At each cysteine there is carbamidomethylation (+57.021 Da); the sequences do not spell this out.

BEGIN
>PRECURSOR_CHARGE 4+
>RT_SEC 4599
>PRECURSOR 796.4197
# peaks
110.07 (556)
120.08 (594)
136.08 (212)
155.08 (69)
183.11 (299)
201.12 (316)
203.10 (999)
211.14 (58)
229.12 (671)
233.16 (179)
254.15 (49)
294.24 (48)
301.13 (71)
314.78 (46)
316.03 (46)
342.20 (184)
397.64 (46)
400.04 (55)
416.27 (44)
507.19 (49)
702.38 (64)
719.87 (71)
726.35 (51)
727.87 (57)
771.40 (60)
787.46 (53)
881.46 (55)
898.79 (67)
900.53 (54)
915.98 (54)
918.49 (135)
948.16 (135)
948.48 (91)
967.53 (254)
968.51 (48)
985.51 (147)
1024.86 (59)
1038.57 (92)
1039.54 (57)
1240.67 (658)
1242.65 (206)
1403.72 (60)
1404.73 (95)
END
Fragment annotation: 203.10: y2; 787.46: y7; 900.53: y8; 1240.67: y11; 1403.72: y12; 898.79: y25^3; 985.51: y27^3; 229.12: b2; 342.20: b3; 702.38: b6; 967.53: b9; 881.46: b17-H2O^2; 201.12: a2; 155.08: int. PG; 211.14: int. PL; 254.15: int. PGV; 301.13: int. HY; 110.07: immonium H; 120.08: immonium F; 136.08: immonium Y; 1404.73: y12 isotope
Candidate peptides:
  LDLFGRPPAPGVFAGFHYPQDLARPLFPS [good]
Modified residues: none | Elemental formula: C153H220N38O37 | Monoisotopic mass: 3181.6502 Da | Precursor mass error: -0.1 ppm | Explained intensity: 73% | From protein: Fibrosin-1-like protein (FBRSL1, Q9HCM7) | Taxon: Homo sapiens | Order taken from the database: L1-D2, G5-R6, P7-A9, P10-H17, P19-D21, A23-F27, P28-S29

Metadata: The sample comes from Homo sapiens. Conditions of this sample: material: cells; method: Q Exactive LC-MS/MS. The experiment used HCD for fragmentation.